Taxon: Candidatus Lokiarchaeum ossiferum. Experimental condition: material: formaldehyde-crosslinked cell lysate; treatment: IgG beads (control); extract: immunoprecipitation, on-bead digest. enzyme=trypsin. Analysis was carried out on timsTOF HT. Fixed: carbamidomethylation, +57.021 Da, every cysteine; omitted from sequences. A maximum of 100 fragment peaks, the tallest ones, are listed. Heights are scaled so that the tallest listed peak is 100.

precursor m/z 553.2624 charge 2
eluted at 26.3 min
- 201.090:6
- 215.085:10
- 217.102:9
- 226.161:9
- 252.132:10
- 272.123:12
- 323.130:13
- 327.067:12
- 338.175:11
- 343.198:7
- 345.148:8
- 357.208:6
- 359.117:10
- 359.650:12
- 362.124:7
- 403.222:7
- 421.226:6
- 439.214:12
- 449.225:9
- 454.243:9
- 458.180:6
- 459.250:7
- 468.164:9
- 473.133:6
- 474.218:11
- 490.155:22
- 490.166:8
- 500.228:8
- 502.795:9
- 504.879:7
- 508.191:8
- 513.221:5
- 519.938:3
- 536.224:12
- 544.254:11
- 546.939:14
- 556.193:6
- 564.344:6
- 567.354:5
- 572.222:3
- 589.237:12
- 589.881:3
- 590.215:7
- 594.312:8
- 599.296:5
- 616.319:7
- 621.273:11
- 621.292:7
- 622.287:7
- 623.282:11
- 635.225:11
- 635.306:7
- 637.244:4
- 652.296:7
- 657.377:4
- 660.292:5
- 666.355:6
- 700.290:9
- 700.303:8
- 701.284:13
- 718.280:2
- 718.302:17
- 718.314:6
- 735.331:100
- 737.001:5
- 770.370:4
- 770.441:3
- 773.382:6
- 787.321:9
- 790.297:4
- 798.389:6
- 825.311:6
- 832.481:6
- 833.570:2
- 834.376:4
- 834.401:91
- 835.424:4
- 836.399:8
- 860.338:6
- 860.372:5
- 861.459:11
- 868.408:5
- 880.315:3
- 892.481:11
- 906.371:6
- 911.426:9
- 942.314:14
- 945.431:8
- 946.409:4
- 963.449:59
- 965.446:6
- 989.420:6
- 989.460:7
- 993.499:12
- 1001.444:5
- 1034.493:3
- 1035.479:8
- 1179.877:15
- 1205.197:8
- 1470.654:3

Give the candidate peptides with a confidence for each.
- AAEVNMDEVK | firm, 99%

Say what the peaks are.
y5 (621.292), y6 (735.331), y7 (834.401), y8 (963.449), y9 (1034.493), b3 (272.123), b8 (860.338), y3-H2O (357.208), y6-NH3 (718.302), y8-H2O (945.431), y8-NH3 (946.409), parent-H2O^2 (544.254)

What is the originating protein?
Glutamate dehydrogenase (NEF87_004432, A0ABY6HZ48), residues 76 to 85.

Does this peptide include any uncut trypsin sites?
Missed sites: 0.

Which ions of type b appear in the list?
b3 and b8.